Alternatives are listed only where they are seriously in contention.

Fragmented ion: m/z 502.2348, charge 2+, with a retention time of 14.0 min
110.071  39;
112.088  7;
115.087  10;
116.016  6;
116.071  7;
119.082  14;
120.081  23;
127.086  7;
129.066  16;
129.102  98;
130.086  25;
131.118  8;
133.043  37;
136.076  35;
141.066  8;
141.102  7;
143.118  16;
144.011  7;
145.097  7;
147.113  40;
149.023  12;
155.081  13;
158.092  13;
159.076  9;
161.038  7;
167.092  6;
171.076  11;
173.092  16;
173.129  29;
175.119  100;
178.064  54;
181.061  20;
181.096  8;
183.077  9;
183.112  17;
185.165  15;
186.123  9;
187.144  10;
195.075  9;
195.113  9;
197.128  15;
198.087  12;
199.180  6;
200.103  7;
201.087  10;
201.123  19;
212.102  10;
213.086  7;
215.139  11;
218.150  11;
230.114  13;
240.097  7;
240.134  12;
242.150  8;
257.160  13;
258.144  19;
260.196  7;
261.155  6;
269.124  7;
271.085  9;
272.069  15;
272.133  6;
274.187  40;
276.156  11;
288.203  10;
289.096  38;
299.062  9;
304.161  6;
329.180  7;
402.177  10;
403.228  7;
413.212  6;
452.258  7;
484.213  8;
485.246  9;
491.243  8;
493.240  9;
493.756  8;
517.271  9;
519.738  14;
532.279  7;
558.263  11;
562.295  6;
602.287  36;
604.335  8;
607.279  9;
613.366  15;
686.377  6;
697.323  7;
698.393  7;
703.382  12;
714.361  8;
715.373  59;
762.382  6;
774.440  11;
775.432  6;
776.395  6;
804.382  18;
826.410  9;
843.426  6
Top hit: C[+57.0215]QLTPNDR
P(correct): 98%
Could also be: none in contention
Mass error: -0.2 ppm; Intensity explained: 24%; Bond coverage: 4 of 7; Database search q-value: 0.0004; Source protein: Integrin-linked kinase-associated serine/threonine phosphatase 2C (ILKAP, Q9H0C8); Taxon: Homo sapiens
Assigned peaks: 112.088 (R-NH3 immonium); 133.043 (a1); 158.092 (y1-NH3); 175.119 (y1); 271.085 (b2-H2O); 272.069 (b2-NH3); 272.133 (y2-H2O); 289.096 (b2); 402.177 (b3); 413.212 (y7-H2O 2+); 484.213 (y4-NH3); 602.287 (y5); 715.373 (y6); 826.410 (y7-NH3); 843.426 (y7)

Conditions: Taxonomy: Homo sapiens. Protease: trypsin. The instrument in this experiment was Q Exactive; ions were fragmented by HCD.